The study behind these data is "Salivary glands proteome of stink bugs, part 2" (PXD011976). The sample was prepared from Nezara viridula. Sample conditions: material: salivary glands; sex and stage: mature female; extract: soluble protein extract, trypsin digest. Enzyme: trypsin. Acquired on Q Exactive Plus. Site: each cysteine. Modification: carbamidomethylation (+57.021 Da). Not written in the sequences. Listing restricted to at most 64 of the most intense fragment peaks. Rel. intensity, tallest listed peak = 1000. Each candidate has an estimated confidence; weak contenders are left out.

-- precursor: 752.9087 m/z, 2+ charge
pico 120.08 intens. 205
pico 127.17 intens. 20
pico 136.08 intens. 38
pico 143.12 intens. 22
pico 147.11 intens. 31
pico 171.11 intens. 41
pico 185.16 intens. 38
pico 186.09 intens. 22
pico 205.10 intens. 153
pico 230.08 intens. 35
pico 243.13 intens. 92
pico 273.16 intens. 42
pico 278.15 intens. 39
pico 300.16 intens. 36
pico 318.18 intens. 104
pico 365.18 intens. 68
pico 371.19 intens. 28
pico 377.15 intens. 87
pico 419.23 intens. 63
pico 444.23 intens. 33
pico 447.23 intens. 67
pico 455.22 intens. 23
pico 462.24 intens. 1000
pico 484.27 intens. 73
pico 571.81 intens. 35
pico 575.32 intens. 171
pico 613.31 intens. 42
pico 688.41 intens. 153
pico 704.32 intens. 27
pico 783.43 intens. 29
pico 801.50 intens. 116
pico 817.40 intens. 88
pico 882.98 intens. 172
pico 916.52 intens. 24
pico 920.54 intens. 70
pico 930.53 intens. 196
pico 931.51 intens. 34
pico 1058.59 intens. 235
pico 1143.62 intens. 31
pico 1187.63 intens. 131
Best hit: FGLEGAEILIPSMK
Certainty: firm
Mods: none
Calculated monoisotopic mass: 1503.8007 Da
Precursor mass error: +1.4 ppm
Matched intensity: 79%
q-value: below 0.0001
Taxon: Nezara viridula
Measured neutral mass: 1503.803 Da
Peak identities:
| m/z | ion |
|---|---|
| 462.24 | y4 |
| 1058.59 | y10 |
| 120.08 | imm. F |
| 930.53 | y8 |
| 575.32 | y5 |
| 205.10 | b2 |
| 688.41 | y6 |
| 1187.63 | y11 |
| 801.50 | y7 |
| 318.18 | b3 |
| 243.13 | internal LE |
| 817.40 | b8 |
| 365.18 | y3 |
| 447.23 | b4 |
| 419.23 | a4 |
| 171.11 | internal GL |
| 278.15 | y2 |
| 300.16 | internal GLE |
| 444.23 | y4-H2O |
| 147.11 | y1 |
| 371.19 | internal LEGA |
| 704.32 | b7 |
| 143.12 | internal GL-CO |